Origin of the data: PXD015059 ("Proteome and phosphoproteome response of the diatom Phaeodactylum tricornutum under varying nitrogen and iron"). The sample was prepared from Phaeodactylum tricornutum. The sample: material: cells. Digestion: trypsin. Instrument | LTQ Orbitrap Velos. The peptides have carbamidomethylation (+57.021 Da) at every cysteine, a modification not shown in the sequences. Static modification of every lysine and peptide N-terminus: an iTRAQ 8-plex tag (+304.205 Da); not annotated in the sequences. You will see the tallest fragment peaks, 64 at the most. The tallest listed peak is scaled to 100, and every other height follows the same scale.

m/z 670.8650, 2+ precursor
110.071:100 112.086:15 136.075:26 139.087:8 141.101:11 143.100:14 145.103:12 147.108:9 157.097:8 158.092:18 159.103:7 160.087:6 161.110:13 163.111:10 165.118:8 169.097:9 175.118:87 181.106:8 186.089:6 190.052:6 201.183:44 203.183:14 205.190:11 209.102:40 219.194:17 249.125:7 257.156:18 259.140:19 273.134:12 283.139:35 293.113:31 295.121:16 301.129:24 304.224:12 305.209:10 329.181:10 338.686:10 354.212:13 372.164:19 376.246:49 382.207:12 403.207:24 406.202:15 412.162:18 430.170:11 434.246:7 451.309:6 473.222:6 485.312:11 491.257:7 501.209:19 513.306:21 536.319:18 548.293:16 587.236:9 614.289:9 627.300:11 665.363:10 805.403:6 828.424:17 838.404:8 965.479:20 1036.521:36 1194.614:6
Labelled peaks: 110.071: imm(H), 175.118: y1, 376.246: b1, 136.075: imm(Y), 403.207: b4(2+), 513.306: b2, 965.479: y7, 259.140: y2-17, 412.162: int. HYE-18, 158.092: y1-17, 536.319: y4, 828.424: y6, 112.086: imm(R-17), 406.202: y3-17, 485.312: a2, 430.170: int. HYE, 305.209: whole tag, 665.363: y5, 805.403: b4
Best hit: AHYELFTR
Posterior probability: 0.99
Formula: C55[13C]7H93N16[15N]O16
Theoretical neutral mass: 1339.7191 Da
Precursor error: -2.8 ppm
Share of listed intensity explained: 44%
Source protein: sulfate adenylyltransferase (PHATRDRAFT_42282, B7GA44)
Residues: 195-202
Taxon: Phaeodactylum tricornutum
Order not shown by the fragments: L5-T7